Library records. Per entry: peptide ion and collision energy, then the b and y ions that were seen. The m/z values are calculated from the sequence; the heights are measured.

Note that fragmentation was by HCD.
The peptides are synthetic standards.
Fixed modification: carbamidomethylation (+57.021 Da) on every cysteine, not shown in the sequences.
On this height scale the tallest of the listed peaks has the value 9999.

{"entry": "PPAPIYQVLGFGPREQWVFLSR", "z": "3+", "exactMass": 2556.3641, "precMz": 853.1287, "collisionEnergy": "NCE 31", "masses": [175.1190, 195.1128, 262.1510, 266.1499, 363.2027, 476.2867, 522.3035, 639.3501, 659.3568, 687.8675, 761.4017, 767.4086, 789.9124, 846.4545, 866.4771, 875.9674, 895.9886, 935.5098, 960.0179, 969.0071, 979.5612, 1018.5413, 1036.5826, 1041.5496, 1064.5524, 1092.0754, 1098.0917, 1146.6180, 1148.6176, 1182.1366, 1192.1335, 1230.6630], "heights": [990, 1813, 176, 3586, 366, 358, 293, 253, 386, 494, 458, 274, 1573, 2060, 207, 229, 1669, 272, 2375, 221, 148, 407, 234, 5234, 227, 319, 1693, 9999, 170, 3996, 145, 4309], "ion": ["y(1)+", "b(2)+", "y(2)+", "b(3)+", "b(4)+", "b(5)+", "y(4)+", "b(6)+", "y(10)++", "y(11)++", "y(12)++", "b(7)+", "y(13)++", "y(14)++", "b(8)+", "b(16)++", "y(15)++", "y(7)+", "y(16)++", "b(17)++", "b(9)+", "b(18)++", "b(10)+", "y(17)++", "y(8)+", "b(19)++", "y(18)++", "y(19)++", "b(20)++", "y(20)++", "b(21)++", "y(21)++"]}

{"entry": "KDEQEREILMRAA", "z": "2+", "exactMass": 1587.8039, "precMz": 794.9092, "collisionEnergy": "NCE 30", "masses": [161.0921, 244.1292, 317.1932, 373.1718, 448.2337, 458.2120, 480.2764, 514.7540, 544.7977, 561.3177, 571.2960, 608.8270, 630.2729, 636.8163, 673.3483, 674.4018, 714.8668, 730.8618, 750.3854, 803.4444, 915.4166, 959.5455, 1028.5007, 1141.5848, 1272.6252], "heights": [109, 174, 219, 87, 295, 73, 630, 247, 68, 357, 243, 1368, 235, 198, 9999, 580, 1725, 968, 599, 525, 277, 247, 223, 207, 169], "ion": ["y(2)+", "b(2)+", "y(3)+", "b(3)+", "y(4)+", "b(7)++", "y(8)++", "b(8)++", "y(9)++", "y(5)+", "b(9)++", "y(10)++", "b(5)+", "b(10)++", "y(11)++", "y(6)+", "b(11)++", "y(12)++", "b(12)++", "y(7)+", "b(7)+", "y(8)+", "b(8)+", "b(9)+", "b(10)+"]}

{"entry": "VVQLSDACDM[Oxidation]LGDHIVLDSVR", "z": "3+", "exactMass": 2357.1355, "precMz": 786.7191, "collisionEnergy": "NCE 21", "masses": [175.1190, 199.1441, 327.2027, 361.2194, 440.2867, 469.7745, 476.2463, 527.3188, 555.7988, 589.3304, 612.3408, 642.3457, 685.8585, 688.3988, 713.3828, 743.3719, 801.4828, 823.3873, 835.8793, 858.9058, 873.4135, 885.4135, 916.4193, 938.5418, 959.9353, 999.4690, 1016.4774, 1080.5066, 1110.5902, 1130.0409, 1370.7097], "heights": [152, 3906, 9018, 714, 2846, 126, 178, 1171, 682, 361, 241, 515, 539, 395, 522, 1017, 149, 2308, 125, 2452, 160, 102, 3977, 152, 9999, 79, 6708, 3737, 135, 152, 55], "ion": ["y(1)+", "b(2)+", "b(3)+", "y(3)+", "b(4)+", "y(8)++", "y(4)+", "b(5)+", "y(10)++", "y(5)+", "y(11)++", "b(6)+", "y(12)++", "y(6)+", "b(7)+", "y(13)++", "y(7)+", "y(14)++", "b(15)++", "y(15)++", "b(8)+", "b(16)++", "y(16)++", "y(8)+", "y(17)++", "b(18)++", "y(18)++", "y(19)++", "y(10)+", "y(20)++", "y(12)+"]}

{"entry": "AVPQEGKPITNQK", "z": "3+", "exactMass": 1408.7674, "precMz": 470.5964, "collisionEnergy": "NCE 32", "masses": [147.1128, 171.1128, 350.7030, 389.2143, 490.2620, 507.7826, 571.8118, 603.3461, 620.3383, 700.3988, 885.5153, 1014.5579], "heights": [2683, 2795, 1575, 729, 3093, 993, 1708, 1047, 9999, 4250, 1235, 1082], "ion": ["y(1)+", "b(2)+", "y(6)++", "y(3)+", "y(4)+", "y(9)++", "y(10)++", "y(5)+", "y(11)++", "y(6)+", "y(8)+", "y(9)+"]}

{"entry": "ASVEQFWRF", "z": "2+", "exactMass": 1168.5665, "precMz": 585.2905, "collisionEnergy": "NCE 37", "masses": [159.0764, 166.0863, 258.1448, 322.1874, 508.2667, 655.3351, 662.3144, 783.3937, 912.4363, 1011.5047, 1098.5367], "heights": [1573, 527, 359, 2539, 4492, 5053, 105, 7035, 9999, 2558, 729], "ion": ["b(2)+", "y(1)+", "b(3)+", "y(2)+", "y(3)+", "y(4)+", "b(6)+", "y(5)+", "y(6)+", "y(7)+", "y(8)+"]}

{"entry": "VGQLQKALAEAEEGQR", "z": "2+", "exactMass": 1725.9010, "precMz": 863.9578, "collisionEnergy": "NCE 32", "masses": [157.0972, 175.1190, 285.1557, 303.1775, 360.1990, 398.2398, 489.2416, 526.2984, 601.3122, 618.2842, 654.3933, 665.3415, 689.3213, 721.8835, 725.4304, 776.9019, 785.9128, 814.4235, 818.3639, 838.5145, 889.4010, 909.5516, 1002.4850, 1038.5942, 1073.5222, 1201.6172, 1329.6757, 1367.7166, 1442.7598], "heights": [426, 781, 6166, 113, 1578, 1910, 1428, 951, 917, 882, 414, 582, 2488, 795, 1289, 438, 446, 1001, 2433, 825, 5312, 403, 6230, 146, 9999, 6415, 3296, 149, 1011], "ion": ["b(2)+", "y(1)+", "b(3)+", "y(2)+", "y(3)+", "b(4)+", "y(4)+", "b(5)+", "y(11)++", "y(5)+", "b(6)+", "y(12)++", "y(6)+", "y(13)++", "b(7)+", "b(15)++", "y(14)++", "y(15)++", "y(7)+", "b(8)+", "y(8)+", "b(9)+", "y(9)+", "b(10)+", "y(10)+", "y(11)+", "y(12)+", "b(13)+", "y(13)+"]}

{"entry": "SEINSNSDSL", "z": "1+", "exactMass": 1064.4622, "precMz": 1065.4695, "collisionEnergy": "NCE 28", "masses": [217.0819, 219.1339, 330.1660, 444.2089, 531.2409, 535.2358, 622.2679, 645.2839, 732.3159, 736.3108, 847.3428, 849.3948, 934.3748], "heights": [8349, 1992, 7748, 9999, 8915, 5229, 6513, 2517, 6249, 7402, 3618, 4938, 4008], "ion": ["b(2)+", "y(2)+", "b(3)+", "b(4)+", "b(5)+", "y(5)+", "y(6)+", "b(6)+", "b(7)+", "y(7)+", "b(8)+", "y(8)+", "b(9)+"]}